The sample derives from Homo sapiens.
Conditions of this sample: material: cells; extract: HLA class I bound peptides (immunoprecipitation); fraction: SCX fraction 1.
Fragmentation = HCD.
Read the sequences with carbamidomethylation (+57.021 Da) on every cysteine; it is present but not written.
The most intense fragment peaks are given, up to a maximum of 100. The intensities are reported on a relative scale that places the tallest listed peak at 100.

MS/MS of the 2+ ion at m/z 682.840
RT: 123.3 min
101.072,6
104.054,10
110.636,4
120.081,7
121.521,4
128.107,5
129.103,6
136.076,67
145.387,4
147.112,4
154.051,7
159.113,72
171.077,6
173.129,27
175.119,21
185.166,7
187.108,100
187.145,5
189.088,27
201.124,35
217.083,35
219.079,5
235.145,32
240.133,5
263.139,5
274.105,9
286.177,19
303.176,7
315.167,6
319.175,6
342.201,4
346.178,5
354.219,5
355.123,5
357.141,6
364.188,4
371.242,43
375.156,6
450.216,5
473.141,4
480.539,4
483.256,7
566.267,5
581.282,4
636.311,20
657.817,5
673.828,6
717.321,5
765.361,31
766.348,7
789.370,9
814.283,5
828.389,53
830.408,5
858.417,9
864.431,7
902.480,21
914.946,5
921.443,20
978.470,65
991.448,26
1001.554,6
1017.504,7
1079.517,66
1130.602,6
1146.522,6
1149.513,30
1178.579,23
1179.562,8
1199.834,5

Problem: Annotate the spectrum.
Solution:
- y1 +R, 175.119
- y3 +GS, 319.175
- y4 +M, 450.216
- y6 +SV, 636.311
- y7 +Q[+0.9840], 765.361
- y8 +V, 864.431
- y9 +G, 921.443
- y10 +G, 978.470
- y11 +T, 1079.517
- y12 +V, 1178.579
- b2 +SV, 187.108
- b3 +V, 286.177
- y12-17^2+, 581.282
- b6-18, 483.256
- a2, 159.113
- parent-18^2+, 673.828
- internal-VT-28, 173.129
- internal-Q[+0.9840]S-28, 189.088
- internal-VT, 201.124
- internal-Q[+0.9840]S, 217.083
- internal-VTGG, 315.167
- immonium M, 104.054

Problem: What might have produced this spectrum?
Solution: {"SVVTGGVQ[+0.9840]SVMGSR": "strong, 90%"}

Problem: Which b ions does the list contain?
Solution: b2 and b3.

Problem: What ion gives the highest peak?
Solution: That peak, m/z 187.108, is b2: the first 2 residues (SV), charge 1+.

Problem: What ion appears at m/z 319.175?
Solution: The peak at m/z 319.175 is the ion y3, which here means the last 3 residues (GSR), charge 1+.